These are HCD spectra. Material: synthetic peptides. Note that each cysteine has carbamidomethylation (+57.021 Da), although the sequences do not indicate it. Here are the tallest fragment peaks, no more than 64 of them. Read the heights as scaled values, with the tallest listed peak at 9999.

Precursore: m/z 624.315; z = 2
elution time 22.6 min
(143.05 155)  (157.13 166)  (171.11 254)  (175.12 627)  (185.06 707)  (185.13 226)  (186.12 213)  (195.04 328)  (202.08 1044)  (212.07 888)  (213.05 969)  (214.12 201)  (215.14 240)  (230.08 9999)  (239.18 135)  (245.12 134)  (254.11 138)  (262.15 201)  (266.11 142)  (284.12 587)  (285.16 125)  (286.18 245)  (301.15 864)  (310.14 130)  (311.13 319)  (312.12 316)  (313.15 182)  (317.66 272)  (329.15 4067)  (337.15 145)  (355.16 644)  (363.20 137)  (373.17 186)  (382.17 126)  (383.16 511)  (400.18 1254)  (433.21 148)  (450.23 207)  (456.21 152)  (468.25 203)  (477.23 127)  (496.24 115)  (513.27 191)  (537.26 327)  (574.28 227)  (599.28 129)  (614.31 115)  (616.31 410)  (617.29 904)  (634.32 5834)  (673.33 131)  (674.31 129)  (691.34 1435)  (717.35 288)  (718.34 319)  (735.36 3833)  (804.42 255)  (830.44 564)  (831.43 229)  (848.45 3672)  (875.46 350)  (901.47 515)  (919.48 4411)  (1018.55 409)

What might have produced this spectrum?
DNVALTPSSTSR, 0.99

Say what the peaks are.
{"int. AL-CO": 157.13, "int. VA": 171.11, "y_1": 175.12, "int. AL": 185.13, "int. NV-CO": 186.12, "a_2": 202.08, "b_2-H2O": 212.07, "b_2-NH3": 213.05, "int. NV": 214.12, "int. LT": 215.14, "b_2": 230.08, "y_2-NH3": 245.12, "y_2": 262.15, "int. NVA": 285.16, "int. ALT": 286.18, "a_3": 301.15, "b_3-H2O": 311.13, "b_3-NH3": 312.12, "y_6++": 317.66, "b_3": 329.15, "y_3": 363.20, "int. TPSS": 373.17, "b_4-H2O": 382.17, "b_4-NH3": 383.16, "b_4": 400.18, "y_4-NH3": 433.21, "y_4": 450.23, "b_5-NH3": 496.24, "b_5": 513.27, "y_5": 537.26, "b_6": 614.31, "y_6-H2O": 616.31, "y_6-NH3": 617.29, "y_6": 634.32, "y_7-H2O": 717.35, "y_7-NH3": 718.34, "y_7": 735.36, "y_8-H2O": 830.44, "y_8": 848.45, "y_9-H2O": 901.47, "y_9": 919.48, "y_10": 1018.55}

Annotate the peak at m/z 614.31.
For m/z 614.31, the assignment is b_6: the first 6 residues (DNVALT), charge 1+.

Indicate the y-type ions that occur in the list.
y1, y2, y3, y4, y5, y6, y7, y8, y9 and y10.

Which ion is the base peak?
That peak, m/z 230.08, is b_2: the first 2 residues (DN), charge 1+.

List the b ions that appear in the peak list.
b2, b3, b4, b5 and b6.